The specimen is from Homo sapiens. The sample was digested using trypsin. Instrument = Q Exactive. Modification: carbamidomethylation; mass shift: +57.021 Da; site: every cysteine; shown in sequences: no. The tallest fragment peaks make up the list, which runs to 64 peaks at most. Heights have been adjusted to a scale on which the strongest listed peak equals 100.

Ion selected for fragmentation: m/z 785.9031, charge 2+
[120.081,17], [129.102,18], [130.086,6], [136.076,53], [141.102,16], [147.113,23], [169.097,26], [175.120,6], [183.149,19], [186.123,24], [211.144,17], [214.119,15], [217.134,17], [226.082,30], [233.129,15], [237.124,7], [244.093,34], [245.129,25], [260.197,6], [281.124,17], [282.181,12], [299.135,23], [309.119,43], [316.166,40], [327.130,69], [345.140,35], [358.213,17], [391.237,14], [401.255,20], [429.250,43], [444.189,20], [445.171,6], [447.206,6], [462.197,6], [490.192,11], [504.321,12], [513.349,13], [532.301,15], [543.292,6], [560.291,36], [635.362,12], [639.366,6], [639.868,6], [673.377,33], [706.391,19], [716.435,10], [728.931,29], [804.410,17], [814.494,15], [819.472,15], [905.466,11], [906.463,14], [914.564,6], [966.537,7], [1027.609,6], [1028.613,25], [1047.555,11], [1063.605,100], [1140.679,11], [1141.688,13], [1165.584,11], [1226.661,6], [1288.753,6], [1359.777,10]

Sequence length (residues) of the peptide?
Residues: 13.

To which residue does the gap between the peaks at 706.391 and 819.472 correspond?
The residue mass of leucine or isoleucine (L/I) is 113.084, which matches the gap of 113.081.

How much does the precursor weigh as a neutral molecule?
Neutral mass: 1569.792 Da; formula: (m/z − 1.00728) × 2.

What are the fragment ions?
y(1) +K 147.113
y(2) +L 260.197
y(3) +M 391.237
y(4) +I 504.321
y(5) +M 635.362
y(6) +A 706.391
y(7) +L 819.472
y(9) +PF 1063.605
y(9)++ 532.301
y(10) +Y 1226.661
b(2) +EN 244.093
b(3) +T 345.140
y(1)-H2O 129.102
y(1)-NH3 130.086
b(2)-H2O 226.082
b(3)-H2O 327.130
b(4)-H2O 490.192
int LAM 316.166
int PFL 358.213
int PFLA 429.250
int AMIM 447.206
int PFLAM 560.291
int PFLAMI 673.377
imm F 120.081
imm Y 136.076

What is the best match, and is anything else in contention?
1. ENTYPFLAMIMLK | high

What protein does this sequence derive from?
FAS-associated factor 2 (FAF2, Q96CS3), residues 227 to 239.